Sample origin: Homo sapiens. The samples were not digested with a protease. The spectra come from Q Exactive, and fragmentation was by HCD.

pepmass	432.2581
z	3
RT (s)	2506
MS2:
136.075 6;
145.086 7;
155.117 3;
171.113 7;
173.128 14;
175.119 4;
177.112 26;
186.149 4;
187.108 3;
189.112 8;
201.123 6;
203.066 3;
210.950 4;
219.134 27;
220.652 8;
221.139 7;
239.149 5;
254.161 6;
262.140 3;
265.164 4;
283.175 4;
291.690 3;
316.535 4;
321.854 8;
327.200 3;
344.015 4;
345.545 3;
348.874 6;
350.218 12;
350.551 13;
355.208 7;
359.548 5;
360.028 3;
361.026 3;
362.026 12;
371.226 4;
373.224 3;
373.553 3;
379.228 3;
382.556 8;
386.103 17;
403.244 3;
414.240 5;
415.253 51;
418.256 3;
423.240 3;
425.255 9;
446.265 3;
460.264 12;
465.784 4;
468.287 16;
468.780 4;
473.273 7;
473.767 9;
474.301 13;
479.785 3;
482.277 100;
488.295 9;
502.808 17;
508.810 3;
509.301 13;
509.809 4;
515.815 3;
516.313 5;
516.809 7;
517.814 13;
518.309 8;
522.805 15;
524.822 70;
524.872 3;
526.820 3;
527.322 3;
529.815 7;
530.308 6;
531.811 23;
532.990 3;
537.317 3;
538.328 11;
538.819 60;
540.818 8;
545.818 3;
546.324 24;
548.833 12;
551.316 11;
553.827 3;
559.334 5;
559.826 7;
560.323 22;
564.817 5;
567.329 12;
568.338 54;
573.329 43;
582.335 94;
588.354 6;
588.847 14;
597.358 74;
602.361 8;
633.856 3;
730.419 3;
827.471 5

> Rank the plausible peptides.
1. TPRLPQRNLSL, 0.99

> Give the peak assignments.
219.134 is y2, 446.265 is y4, 602.361 is y5, 730.419 is y6, 827.471 is y7, 414.240 is y7^2+, 548.833 is y9^2+, 597.358 is y10^2+, 355.208 is b3, 468.287 is b4, 283.175 is b5^2+, 425.255 is b7^2+, 482.277 is b8^2+, 538.819 is b9^2+, 582.335 is b10^2+, 201.123 is y2-H2O, 588.354 is y10-H2O^2+, 588.847 is y10-NH3^2+, 473.273 is b8-H2O^2+, 473.767 is b8-NH3^2+, 529.815 is b9-H2O^2+, 530.308 is b9-NH3^2+, 573.329 is b10-H2O^2+, 171.113 is a2, 254.161 is PR internal

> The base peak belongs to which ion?
That's b8^2+ at m/z 482.277, in other words the first 8 residues (TPRLPQRN), charge 2+.

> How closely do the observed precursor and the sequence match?
Theory gives m/z 432.2578; the error is then +0.6 ppm.

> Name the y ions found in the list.
y2, y4, y5, y6, y7, y9 and y10.

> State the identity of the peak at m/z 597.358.
At m/z 597.358 the ion is y10^2+, which denotes the last 10 residues (PRLPQRNLSL), charge 2+.